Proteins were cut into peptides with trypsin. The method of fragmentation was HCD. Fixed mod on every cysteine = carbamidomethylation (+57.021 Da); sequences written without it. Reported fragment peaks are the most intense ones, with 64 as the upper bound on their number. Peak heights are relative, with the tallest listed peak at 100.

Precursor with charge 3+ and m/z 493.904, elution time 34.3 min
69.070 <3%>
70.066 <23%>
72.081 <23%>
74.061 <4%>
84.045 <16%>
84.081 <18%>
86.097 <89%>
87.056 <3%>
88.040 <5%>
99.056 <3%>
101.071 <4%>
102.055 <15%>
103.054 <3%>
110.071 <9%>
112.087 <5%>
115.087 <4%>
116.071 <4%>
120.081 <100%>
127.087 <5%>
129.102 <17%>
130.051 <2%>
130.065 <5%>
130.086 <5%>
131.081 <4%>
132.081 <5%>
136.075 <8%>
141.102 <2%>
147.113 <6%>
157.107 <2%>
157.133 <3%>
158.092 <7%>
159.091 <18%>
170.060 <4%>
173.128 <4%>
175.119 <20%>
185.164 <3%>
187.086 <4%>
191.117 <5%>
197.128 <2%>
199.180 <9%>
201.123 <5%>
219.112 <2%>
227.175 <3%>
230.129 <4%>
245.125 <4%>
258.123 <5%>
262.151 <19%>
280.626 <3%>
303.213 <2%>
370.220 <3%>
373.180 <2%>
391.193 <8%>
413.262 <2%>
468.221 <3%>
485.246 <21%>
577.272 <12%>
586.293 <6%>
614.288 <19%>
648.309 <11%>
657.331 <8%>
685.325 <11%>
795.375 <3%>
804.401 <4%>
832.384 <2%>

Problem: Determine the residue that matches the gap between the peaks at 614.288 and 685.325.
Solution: Gap 71.037: alanine (A), residue mass 71.037.

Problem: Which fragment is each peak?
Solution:
m/z 175.119: y1
m/z 262.151: y2
m/z 391.193: y3
m/z 577.272: y4
m/z 648.309: y5
m/z 795.375: y6
m/z 370.220: b4
m/z 485.246: b5
m/z 614.288: b6
m/z 685.325: b7
m/z 157.107: y1-H2O
m/z 158.092: y1-NH3
m/z 245.125: y2-NH3
m/z 373.180: y3-H2O
m/z 280.626: y4-NH3²⁺
m/z 99.056: b2-NH3²⁺
m/z 468.221: b5-NH3
m/z 586.293: a6
m/z 657.331: a7
m/z 191.117: int. AF-CO
m/z 219.112: int. AF
m/z 230.129: int. AW-CO
m/z 258.123: int. AW
m/z 72.081: V immonium
m/z 84.045: E-H2O immonium
m/z 88.040: D immonium
m/z 102.055: E immonium
m/z 112.087: R-NH3 immonium
m/z 120.081: F immonium
m/z 159.091: W immonium

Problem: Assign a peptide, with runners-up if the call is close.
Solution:
- RGGVDEAFAWESR (confidence 0.99)